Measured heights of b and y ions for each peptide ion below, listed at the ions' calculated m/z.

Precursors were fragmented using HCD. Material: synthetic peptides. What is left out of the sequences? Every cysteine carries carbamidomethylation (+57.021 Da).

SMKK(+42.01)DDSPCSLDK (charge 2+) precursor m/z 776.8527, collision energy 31
```text
147.113 19 "y1"
262.140 26 "y2"
462.256 14 "y4"
517.280 29 "b4"
667.816 100 "y11²⁺"
719.339 39 "y6"
733.337 20 "y12²⁺"
747.334 15 "b6"
806.371 37 "y7"
834.366 7 "b7"
921.398 29 "y8"
1036.425 63 "y9"
1206.531 70 "y10"
1334.626 8 "y11"
1406.593 6 "b12"
```

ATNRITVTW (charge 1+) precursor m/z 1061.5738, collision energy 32
```text
306.145 17 "y2"
443.236 100 "b4"
556.320 16 "b5"
657.368 15 "b6"
756.436 34 "b7"
857.484 57 "b8"
889.489 16 "y7"
```

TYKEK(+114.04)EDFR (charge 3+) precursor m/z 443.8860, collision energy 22
```text
175.119 2 "y1"
265.118 11 "b2"
322.187 22 "y2"
382.701 5 "b5²⁺"
404.701 4 "y5²⁺"
437.214 9 "y3"
447.222 3 "b6²⁺"
469.222 2 "y6²⁺"
504.735 11 "b7²⁺"
522.256 1 "b4"
533.270 100 "y7²⁺"
566.257 9 "y4"
614.801 50 "y8²⁺"
764.394 1 "b5"
808.395 1 "y5"
937.437 2 "y6"
```